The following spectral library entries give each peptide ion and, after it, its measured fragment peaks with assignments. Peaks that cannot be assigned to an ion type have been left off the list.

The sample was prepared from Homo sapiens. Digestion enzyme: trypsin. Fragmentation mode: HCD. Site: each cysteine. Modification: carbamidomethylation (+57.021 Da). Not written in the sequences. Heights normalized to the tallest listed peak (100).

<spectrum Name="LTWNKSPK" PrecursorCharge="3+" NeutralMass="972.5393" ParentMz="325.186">
<productMz>129.102 130.086 147.113 159.092 187.144 226.155 243.145 244.165 260.139 270.123 288.134 312.167 313.186 330.177 331.198 371.697 380.210 421.729 422.224 430.734 459.291 556.312 573.335 759.416</productMz>
<RelativeIntensity>41.7 12.1 28.4 46.0 22.7 19.3 20.7 58.6 94.0 11.7 38.3 12.8 11.2 28.2 45.8 28.0 39.7 12.4 13.6 83.3 16.4 14.8 100.0 12.1</RelativeIntensity>
<assignment>"y1-H2O" "y1-NH3" "y1" "imm(W)" "a2" "y2-H2O" "internal NK" "y2" "internal TW-CO" "internal TW-H2O" "internal TW" "internal NKS-H2O" "y3-H2O" "internal NKS" "y3" "y6-NH3++" "y6++" "y7-H2O++" "y7-NH3++" "y7++" "y4" "y5-NH3" "y5" "y6"</assignment>
</spectrum>
How sure: very high

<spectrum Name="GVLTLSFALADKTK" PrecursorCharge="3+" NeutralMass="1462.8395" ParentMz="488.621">
<productMz>120.081 129.102 130.086 147.113 157.097 157.133 173.129 185.129 187.144 197.129 201.124 207.113 215.139 235.108 244.129 248.160 306.145 315.166 376.256 419.230 491.282 562.320 675.404 746.440 893.509 980.541 1093.630</productMz>
<RelativeIntensity>24.0 100.0 5.8 9.1 14.0 3.6 5.2 4.1 40.1 9.2 5.0 10.9 18.0 8.9 5.0 6.4 7.8 4.0 9.8 3.1 8.5 15.6 11.8 14.3 7.8 15.6 3.1</RelativeIntensity>
<assignment>"imm(F)" "a2" "y1-NH3" "y1" "b2" "internal AL-CO" "internal LS-CO" "internal AL" "internal LT-CO" "internal LT-H2O" "internal LS" "internal SF-CO" "internal LT" "internal SF" "internal DK" "y2" "internal SFA" "internal ADK" "y3" "internal LSFA" "y4" "y5" "y6" "y7" "y8" "y9" "y10"</assignment>
</spectrum>
How sure: very high